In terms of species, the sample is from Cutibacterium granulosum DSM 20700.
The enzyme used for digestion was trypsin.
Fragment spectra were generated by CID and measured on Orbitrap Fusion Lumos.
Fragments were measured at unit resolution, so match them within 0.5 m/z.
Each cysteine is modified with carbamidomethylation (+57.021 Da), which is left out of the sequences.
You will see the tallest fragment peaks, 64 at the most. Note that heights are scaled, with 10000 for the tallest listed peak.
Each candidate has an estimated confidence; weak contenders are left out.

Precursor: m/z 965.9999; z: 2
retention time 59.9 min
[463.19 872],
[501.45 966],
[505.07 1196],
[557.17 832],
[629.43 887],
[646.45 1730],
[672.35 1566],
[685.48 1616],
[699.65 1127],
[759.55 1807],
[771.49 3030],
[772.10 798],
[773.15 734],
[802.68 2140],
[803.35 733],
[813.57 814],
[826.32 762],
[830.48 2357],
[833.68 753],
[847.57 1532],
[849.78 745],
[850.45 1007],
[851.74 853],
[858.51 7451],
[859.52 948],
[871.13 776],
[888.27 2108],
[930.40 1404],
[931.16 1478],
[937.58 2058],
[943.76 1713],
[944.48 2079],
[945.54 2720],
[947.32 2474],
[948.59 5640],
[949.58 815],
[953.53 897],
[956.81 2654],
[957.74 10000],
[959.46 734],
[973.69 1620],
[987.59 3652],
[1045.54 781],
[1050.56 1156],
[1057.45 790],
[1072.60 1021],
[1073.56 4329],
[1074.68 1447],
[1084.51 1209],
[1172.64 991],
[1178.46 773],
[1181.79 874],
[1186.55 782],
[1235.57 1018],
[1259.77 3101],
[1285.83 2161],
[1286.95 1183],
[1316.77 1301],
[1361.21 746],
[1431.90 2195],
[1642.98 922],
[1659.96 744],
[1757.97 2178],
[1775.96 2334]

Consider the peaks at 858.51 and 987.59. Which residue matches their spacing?
Peak-to-peak difference 129.08; matches glutamate (E), residue mass 129.04.

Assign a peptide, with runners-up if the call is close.
RVNFELANEWGNLVNR
Posterior probability: 99%
Close rivals: none

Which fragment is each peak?
y4 at 501.45; b5-NH3 at 629.43; b5 at 646.45; y6 at 672.35; b6 at 759.55; b7-NH3 at 813.57; b7 at 830.48; y7 at 858.51; y7 iso1 at 859.52; y15^2+ at 888.27; b8 at 944.48; y8 at 987.59; a9 at 1045.54; b9 at 1073.56; b9 iso1 at 1074.68; y9-NH3 at 1084.51; y10 at 1172.64; b10 at 1259.77; y11 at 1285.83; y11 iso1 at 1286.95; b11 at 1316.77; b14 at 1642.98; y15-NH3 at 1757.97

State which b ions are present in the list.
b5, b6, b7, b8, b9, b10, b11 and b14.